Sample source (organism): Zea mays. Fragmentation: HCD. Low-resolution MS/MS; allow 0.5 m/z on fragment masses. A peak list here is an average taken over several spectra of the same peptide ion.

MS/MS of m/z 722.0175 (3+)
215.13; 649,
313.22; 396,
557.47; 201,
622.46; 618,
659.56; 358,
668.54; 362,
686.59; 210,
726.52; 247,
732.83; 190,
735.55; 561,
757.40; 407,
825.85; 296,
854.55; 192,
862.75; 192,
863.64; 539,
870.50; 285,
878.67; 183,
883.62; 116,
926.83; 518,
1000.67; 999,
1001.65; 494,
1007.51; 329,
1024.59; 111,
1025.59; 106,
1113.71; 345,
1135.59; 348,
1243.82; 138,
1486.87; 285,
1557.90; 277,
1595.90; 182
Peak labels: 557.47 = y9^2+; 622.46 = y5; 686.59 = y11^2+; 735.55 = y6; 863.64 = y7; 1000.67 = y8; 1001.65 = y8 M+1; 1113.71 = y9; 1486.87 = y12; 1557.90 = y13
Top hit: FM[Oxidation]PSQADEEIHQLSFLQK
Probability correct: 90%
Close rivals: none close
Modifications: oxidation on M2
Calculated mass: 2163.0307 Da
Intensity explained: 45%
Cleavages seen: 8 of 17